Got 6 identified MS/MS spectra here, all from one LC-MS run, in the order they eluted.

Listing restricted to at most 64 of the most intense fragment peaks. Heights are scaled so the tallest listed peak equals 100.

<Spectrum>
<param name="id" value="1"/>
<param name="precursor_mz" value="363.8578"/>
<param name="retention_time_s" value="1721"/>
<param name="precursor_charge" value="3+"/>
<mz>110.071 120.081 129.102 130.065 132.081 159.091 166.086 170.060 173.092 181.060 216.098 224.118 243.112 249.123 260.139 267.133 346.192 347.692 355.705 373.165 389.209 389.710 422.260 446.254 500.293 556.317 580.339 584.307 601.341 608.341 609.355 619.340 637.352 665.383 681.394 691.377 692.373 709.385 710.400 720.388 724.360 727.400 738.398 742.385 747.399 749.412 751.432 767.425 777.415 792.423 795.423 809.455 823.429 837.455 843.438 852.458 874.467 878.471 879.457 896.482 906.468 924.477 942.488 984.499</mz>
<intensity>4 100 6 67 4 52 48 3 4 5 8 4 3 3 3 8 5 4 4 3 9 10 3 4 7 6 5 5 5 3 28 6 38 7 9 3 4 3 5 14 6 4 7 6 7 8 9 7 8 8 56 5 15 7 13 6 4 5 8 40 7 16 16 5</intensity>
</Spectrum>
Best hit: SQKRHWTF (high)
Theoretical neutral mass: 1088.5516 Da | Precursor mass error: +0.0 ppm | Protein: Cyclin-H (CCNH, P51946) | Neutral mass: 1088.552 Da
Ion assignments: 120.081 (immonium F), 159.091 (immonium W), 166.086 (y1), 896.482 (a7), 637.352 (b5), 609.355 (a5), 924.477 (b7), 823.429 (b6), 267.133 (y2), 216.098 (b2), 906.468 (b7-H2O), 500.293 (b4), 619.340 (b5-H2O), 874.467 (y6), 110.071 (immonium H), 608.341 (int KRHW), 249.123 (y2-H2O), 422.260 (int KRH)

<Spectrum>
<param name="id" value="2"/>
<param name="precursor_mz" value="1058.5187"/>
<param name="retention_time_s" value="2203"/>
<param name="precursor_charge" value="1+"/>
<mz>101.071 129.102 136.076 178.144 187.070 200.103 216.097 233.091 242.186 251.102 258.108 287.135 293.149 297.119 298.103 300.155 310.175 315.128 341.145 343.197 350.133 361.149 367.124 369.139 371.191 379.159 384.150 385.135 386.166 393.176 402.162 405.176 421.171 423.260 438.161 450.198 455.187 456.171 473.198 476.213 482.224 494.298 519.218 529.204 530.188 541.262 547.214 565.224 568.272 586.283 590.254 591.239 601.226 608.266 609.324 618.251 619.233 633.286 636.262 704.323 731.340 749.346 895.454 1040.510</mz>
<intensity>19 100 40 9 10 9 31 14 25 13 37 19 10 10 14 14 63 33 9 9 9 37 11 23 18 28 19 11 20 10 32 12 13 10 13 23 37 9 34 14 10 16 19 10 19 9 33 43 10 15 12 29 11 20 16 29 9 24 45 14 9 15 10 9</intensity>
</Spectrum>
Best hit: YSQADALKY (high)
Theoretical neutral mass: 1057.5080 Da | Precursor mass error: +3.2 ppm | Neutral mass: 1057.511 Da
Ion assignments: 310.175 (y2), 636.262 (b6), 565.224 (b5), 136.076 (immonium Y), 258.108 (int ADA), 547.214 (b5-H2O), 315.128 (int QAD), 402.162 (int SQAD), 618.251 (b6-H2O), 379.159 (b3), 450.198 (b4), 386.166 (int QADA), 608.266 (a6), 101.071 (immonium Q), 287.135 (int SQA), 371.191 (int ADAL), 609.324 (y5), 494.298 (y4), 749.346 (b7), 300.155 (int DAL), 251.102 (b2), 423.260 (y3), 895.454 (y8), 1040.510 (prec-H2O), 619.233 (b6-NH3), 731.340 (b7-H2O)

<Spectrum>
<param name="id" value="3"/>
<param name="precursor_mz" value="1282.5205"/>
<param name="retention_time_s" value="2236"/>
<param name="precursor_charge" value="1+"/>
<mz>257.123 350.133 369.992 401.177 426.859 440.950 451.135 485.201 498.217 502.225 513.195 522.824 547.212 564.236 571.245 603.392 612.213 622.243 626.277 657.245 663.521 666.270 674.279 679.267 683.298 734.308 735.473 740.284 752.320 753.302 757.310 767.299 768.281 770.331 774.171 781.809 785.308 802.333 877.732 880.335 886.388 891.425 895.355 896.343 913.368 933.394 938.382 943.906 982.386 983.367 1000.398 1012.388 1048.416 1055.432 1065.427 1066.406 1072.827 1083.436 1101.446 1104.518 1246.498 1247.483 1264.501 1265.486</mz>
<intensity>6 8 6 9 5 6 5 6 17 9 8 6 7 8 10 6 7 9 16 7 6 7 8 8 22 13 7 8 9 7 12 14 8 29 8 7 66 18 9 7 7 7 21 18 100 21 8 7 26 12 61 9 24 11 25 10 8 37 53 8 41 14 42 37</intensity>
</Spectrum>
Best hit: YADYSGQQSTY (high)
Theoretical neutral mass: 1281.5150 Da | Precursor mass error: -1.4 ppm | Protein: Heterogeneous nuclear ribonucleoprotein D-like (HNRNPDL, O14979) | Neutral mass: 1281.513 Da
Ion assignments: 913.368 (b8), 785.308 (b7), 1000.398 (b9), 1101.446 (b10), 1264.501 (prec-H2O), 1083.436 (b10-H2O), 1265.486 (prec-NH3), 770.331 (y7), 982.386 (b9-H2O), 1048.416 (y9), 683.298 (y6), 933.394 (y8), 895.355 (b8-H2O), 896.343 (b8-NH3), 498.217 (y4), 626.277 (y5), 767.299 (b7-H2O), 983.367 (b9-NH3), 757.310 (a7), 752.320 (y7-H2O), 401.177 (int SGQQ), 350.133 (b3), 768.281 (b7-NH3), 513.195 (b4), 657.245 (b6), 666.270 (y6-NH3), 753.302 (y7-NH3), 485.201 (a4), 257.123 (int QQ)

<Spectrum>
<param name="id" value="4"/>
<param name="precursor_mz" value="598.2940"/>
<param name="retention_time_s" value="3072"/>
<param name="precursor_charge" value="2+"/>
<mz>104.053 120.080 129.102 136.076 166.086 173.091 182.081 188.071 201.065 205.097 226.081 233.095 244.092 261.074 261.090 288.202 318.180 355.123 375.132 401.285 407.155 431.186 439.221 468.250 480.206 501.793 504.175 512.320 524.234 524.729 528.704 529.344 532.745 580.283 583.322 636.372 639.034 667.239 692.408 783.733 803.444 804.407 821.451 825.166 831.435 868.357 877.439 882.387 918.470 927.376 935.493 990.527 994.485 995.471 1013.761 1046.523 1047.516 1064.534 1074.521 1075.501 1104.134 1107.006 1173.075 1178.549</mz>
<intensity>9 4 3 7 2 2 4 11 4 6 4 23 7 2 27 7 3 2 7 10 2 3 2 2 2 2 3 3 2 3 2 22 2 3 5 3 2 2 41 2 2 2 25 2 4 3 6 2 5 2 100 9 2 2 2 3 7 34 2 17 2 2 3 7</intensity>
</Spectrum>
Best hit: MENEYQLRL (high)
Theoretical neutral mass: 1194.5703 Da | Precursor mass error: +2.6 ppm | Protein: Cilia- and flagella-associated protein 57 (CFAP57, Q96MR6) | Neutral mass: 1194.573 Da
Ion assignments: 935.493 (y7), 692.408 (y5), 1064.534 (y8), 261.090 (b2), 821.451 (y6), 233.095 (a2), 529.344 (y4), 401.285 (y3), 104.053 (immonium M), 288.202 (y2), 375.132 (b3), 136.076 (immonium Y), 1047.516 (y8-NH3), 244.092 (int EN), 918.470 (y7-NH3), 226.081 (int EN-H2O), 504.175 (b4), 512.320 (y4-NH3), 1046.523 (y8-H2O), 468.250 (y7++), 803.444 (y6-H2O), 667.239 (b5), 407.155 (int NEY), 532.745 (b8++), 524.234 (b8-NH3++)

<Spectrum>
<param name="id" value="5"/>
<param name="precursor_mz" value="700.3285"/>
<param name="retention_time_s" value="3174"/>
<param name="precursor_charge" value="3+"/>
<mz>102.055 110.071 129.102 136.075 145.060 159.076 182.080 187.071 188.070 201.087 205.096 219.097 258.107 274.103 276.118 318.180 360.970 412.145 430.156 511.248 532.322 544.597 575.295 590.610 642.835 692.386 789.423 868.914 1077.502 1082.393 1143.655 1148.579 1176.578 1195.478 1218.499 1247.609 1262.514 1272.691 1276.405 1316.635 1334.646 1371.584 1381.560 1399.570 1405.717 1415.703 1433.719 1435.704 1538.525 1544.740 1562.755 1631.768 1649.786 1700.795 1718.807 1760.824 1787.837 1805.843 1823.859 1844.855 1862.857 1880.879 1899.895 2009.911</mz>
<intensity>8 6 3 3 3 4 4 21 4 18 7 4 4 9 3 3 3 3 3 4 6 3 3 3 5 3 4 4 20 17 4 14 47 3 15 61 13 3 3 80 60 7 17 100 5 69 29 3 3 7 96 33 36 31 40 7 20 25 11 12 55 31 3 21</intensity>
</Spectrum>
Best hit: YDLRHTFSGVASVESSSGEA (high)
Theoretical neutral mass: 2097.9603 Da | Precursor mass error: +1.6 ppm | Protein: Alpha-2-HS-glycoprotein (AHSG, P12763) | Neutral mass: 2097.964 Da
Ion assignments: 1562.755 (b14), 1316.635 (b12-H2O), 1415.703 (b13-H2O), 1247.609 (b11), 1334.646 (b12), 1862.857 (b18-H2O), 1176.578 (b10), 1718.807 (b16-H2O), 1649.786 (b15), 1631.768 (b15-H2O), 1880.879 (b18), 1433.719 (b13), 1805.843 (b17-H2O), 2009.911 (b19), 187.071 (int GE), 1077.502 (b9), 201.087 (y2-H2O), 1148.579 (a10), 1823.859 (b17), 274.103 (int SGE), 102.055 (immonium E), 1544.740 (b14-H2O), 110.071 (immonium H), 1405.717 (a13), 258.107 (y3-H2O), 219.097 (y2), 159.076 (int AS), 868.914 (b16++), 136.075 (immonium Y), 276.118 (y3), 145.060 (int SG)

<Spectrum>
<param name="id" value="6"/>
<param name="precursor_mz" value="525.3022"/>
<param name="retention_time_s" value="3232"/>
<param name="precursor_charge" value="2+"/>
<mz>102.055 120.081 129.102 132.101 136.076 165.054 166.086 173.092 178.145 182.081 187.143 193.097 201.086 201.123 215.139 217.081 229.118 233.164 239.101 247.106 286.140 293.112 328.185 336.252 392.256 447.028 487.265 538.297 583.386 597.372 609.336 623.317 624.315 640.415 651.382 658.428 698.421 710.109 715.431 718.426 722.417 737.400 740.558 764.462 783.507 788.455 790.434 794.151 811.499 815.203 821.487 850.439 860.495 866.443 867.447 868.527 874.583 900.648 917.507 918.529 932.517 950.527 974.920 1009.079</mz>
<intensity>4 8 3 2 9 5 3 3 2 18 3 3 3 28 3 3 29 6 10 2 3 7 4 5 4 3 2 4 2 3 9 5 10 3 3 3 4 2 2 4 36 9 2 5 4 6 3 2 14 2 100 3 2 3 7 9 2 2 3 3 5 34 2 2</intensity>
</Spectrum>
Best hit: VEVLRTLGY (high)
Theoretical neutral mass: 1048.5917 Da | Precursor mass error: -1.8 ppm | Protein: Superkiller complex protein 2 (SKIC2, Q15477) | Neutral mass: 1048.590 Da
Ion assignments: 821.487 (y7), 722.417 (y6), 950.527 (y8), 229.118 (b2), 201.123 (a2), 182.081 (y1), 811.499 (b7), 239.101 (y2), 868.527 (b8), 609.336 (y5), 136.076 (immonium Y), 932.517 (y8-H2O), 783.507 (a7), 698.421 (b6), 328.185 (b3), 102.055 (immonium E), 597.372 (b5), 187.143 (int TL-CO), 215.139 (int TL)

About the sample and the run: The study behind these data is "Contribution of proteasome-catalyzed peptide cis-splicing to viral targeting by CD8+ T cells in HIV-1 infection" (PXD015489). The sample was obtained from Homo sapiens. The workflow contained no protease digestion step. The instrument used was Orbitrap Fusion Lumos.